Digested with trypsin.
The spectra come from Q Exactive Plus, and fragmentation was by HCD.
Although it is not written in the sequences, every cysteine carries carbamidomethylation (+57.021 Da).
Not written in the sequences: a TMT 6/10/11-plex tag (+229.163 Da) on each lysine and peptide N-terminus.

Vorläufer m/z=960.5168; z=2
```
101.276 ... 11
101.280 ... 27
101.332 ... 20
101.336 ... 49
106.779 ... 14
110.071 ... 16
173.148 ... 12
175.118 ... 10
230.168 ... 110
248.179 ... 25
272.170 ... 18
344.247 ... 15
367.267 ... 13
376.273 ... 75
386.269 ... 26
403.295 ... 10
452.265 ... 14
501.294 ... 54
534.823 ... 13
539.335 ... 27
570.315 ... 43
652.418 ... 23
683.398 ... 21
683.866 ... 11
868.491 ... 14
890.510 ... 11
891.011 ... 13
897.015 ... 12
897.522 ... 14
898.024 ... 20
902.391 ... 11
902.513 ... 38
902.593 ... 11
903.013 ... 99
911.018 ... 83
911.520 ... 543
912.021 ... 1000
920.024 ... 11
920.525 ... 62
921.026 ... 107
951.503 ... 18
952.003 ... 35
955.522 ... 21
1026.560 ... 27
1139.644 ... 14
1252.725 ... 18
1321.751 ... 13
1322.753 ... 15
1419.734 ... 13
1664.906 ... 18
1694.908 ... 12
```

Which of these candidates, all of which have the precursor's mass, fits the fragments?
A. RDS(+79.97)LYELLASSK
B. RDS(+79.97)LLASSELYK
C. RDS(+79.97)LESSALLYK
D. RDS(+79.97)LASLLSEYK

Option B.

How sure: 99%
Fragment matches: cleaved tag 230.168, y1+ 376.273, b1+ 386.269, b2+ 501.294, y2+ 539.335, b3-H3PO4+ 570.315, y3+ 652.418, b4-H3PO4+ 683.398, y5+ 868.491, p-H3PO4++ 911.520, p-H3PO4++ isotope 912.021, p-H2O++ 951.503, p-NH3++ 952.003, y6+ 955.522, y7+ 1026.560, y8+ 1139.644, y9+ 1252.725, y10-H3PO4+ 1321.751, y10-H3PO4+ isotope 1322.753, y10+ 1419.734